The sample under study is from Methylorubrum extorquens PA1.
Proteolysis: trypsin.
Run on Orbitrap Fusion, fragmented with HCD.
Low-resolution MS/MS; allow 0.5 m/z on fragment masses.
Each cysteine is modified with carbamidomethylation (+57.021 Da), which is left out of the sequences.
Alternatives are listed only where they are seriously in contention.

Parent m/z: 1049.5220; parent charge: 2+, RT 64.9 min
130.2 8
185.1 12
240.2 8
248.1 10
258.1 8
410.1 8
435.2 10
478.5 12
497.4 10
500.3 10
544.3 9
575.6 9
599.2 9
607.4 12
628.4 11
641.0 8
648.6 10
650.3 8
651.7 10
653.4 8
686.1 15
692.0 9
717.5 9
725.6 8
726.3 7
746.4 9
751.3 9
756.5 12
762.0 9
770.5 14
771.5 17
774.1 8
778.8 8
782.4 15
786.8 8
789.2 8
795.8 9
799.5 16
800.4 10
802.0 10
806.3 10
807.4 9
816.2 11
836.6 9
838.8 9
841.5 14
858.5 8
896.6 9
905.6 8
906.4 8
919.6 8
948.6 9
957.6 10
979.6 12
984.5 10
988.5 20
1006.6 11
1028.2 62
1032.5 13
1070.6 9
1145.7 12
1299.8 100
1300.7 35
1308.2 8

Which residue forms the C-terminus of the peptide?
Lysine (K).

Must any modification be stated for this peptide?
Yes, namely carbamylation on K7.

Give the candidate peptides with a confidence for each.
LAEGEQK(+43.01)PLTFAYETETK [0.90]

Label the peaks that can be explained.
1299.8 y11, 1300.7 y11 13C, 988.5 y8, 771.5 a7, 799.5 b7, 782.4 b7-NH3, 841.5 y7, 770.5 y6, 185.1 b2, 607.4 y5, 628.4 b6, 957.6 y16(2+), 500.3 b5, 800.4 b7 13C, 746.4 b13(2+), 896.6 b8, 130.2 y1-NH3, 650.3 y11(2+)

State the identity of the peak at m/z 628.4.
m/z 628.4 = b6; the first 6 residues (LAEGEQ), charge 1+.